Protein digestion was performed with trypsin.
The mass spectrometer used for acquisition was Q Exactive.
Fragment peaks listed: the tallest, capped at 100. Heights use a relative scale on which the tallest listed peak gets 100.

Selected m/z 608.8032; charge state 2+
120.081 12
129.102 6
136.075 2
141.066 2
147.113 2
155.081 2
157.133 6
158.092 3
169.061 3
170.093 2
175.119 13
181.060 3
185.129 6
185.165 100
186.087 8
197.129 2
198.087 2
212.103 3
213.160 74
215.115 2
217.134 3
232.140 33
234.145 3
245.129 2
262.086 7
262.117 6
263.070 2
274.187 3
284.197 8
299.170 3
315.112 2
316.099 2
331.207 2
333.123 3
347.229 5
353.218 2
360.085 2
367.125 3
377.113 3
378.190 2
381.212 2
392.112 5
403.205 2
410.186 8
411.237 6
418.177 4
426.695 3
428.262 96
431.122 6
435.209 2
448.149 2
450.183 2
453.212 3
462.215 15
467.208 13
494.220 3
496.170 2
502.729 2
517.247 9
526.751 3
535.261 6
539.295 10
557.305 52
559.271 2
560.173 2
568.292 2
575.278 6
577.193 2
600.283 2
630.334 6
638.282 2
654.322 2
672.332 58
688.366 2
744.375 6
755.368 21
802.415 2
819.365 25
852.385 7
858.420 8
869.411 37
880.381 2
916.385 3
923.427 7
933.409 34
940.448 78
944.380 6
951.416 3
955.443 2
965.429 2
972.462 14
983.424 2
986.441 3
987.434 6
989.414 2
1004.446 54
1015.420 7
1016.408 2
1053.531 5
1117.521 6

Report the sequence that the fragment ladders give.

The neutral mass of the precursor (m/z 608.8032, 2+) is 1215.592 Da.

Take water plus a proton (19.018) as the start and read the y series from the C-terminus:
y1 175.119: +156.101 = R
y2 232.140: +57.021 = G
y3 331.207: +99.067 = V
y4 428.262: +97.055 = P
y5 557.305: +129.043 = E
y6 672.332: +115.027 = D
y7 819.365: +147.033 = M(+15.99)
y8 933.409: +114.044 = N
y9 1004.446: +71.037 = A
y10 1117.521: +113.075 = L/I
From the last y ion up to MH+: 99.08 = V

Beginning at a proton (1.007), read the b ions from the N-terminus:
b2 213.160: +212.153 = a gap consistent with L/I + V
b3 284.197: +71.037 = A

The peptide VLANM(+15.99)DEPVGR is the match, with a theoretical mass of 1215.592 Da. The steps do not tell L from I, so the letters chosen there are not shown by the ladders.

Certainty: confident
Assigned peaks:
internal-LA-CO 157.133
y(1)-NH3 158.092
y(1) 175.119
internal-LA 185.129
a(2) 185.165
internal-AN 186.087
internal-PV 197.129
b(2) 213.160
y(2)-NH3 215.115
y(2) 232.140
internal-NM(+15.99) 262.086
internal-M(+15.99)D 263.070
b(3) 284.197
internal-LAN 299.170
y(3) 331.207
internal-ANM(+15.99) 333.123
internal-NM(+15.99)D 377.113
y(7)-CH4SO++ 378.190
b(4)-NH3 381.212
internal-M(+15.99)DE 392.112
y(7)++ 410.186
y(4)-NH3 411.237
y(4) 428.262
y(8)-CH4SO++ 435.209
internal-ANM(+15.99)D 448.149
y(8)++ 467.208
y(9)++ 502.729
y(5)-H2O 539.295
y(5) 557.305
y(10)++ 559.271
y(6)-H2O 654.322
y(6) 672.332
y(7)-CH4SO 755.368
y(7) 819.365
y(8)-CH4SO 869.411
y(8)-NH3 916.385
y(8) 933.409
y(9)-CH4SO 940.448
y(9)-H2O 986.441
y(9) 1004.446
y(10)-CH4SO 1053.531
y(10) 1117.521